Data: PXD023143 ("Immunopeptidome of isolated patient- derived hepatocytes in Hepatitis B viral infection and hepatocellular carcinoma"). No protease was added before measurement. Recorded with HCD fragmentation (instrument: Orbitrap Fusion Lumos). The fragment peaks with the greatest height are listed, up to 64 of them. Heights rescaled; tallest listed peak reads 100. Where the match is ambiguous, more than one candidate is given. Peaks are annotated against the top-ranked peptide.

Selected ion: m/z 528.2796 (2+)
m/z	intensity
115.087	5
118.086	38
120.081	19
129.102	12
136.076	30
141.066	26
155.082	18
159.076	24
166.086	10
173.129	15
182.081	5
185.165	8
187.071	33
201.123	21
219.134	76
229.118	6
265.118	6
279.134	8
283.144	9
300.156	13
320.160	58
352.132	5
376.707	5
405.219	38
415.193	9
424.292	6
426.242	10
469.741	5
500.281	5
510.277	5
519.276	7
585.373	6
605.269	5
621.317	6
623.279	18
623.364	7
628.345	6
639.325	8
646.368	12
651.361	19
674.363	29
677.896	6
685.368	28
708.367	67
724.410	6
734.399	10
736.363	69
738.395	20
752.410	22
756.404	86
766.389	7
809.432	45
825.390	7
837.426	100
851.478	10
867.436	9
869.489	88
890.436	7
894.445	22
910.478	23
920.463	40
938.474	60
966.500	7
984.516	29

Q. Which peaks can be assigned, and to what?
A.
- 118.086: y1 +V
- 219.134: y2 +T
- 685.368: y5 +RFY
- 756.404: y6 +A
- 869.489: y7 +L
- 984.516: y8 +D
- 187.071: b2 +AD
- 300.156: b3 +L
- 674.363: b6 +ARF
- 837.426: b7 +Y
- 938.474: b8 +T
- 469.741: b8²⁺
- 201.123: y2-H2O
- 738.395: y6-H2O
- 851.478: y7-H2O
- 426.242: y7-H2O²⁺
- 966.500: y8-H2O
- 920.463: b8-H2O
- 159.076: a2
- 646.368: a6
- 809.432: a7
- 910.478: a8
- 519.276: precursor-H2O²⁺
- 229.118: internal DL
- 265.118: internal YT
- 120.081: immonium F
- 136.076: immonium Y

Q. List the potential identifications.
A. ADLARFYTV
How sure: secure, 99%

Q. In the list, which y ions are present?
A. y1, y2, y5, y6, y7 and y8.

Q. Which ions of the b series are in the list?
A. b2, b3, b6, b7 and b8.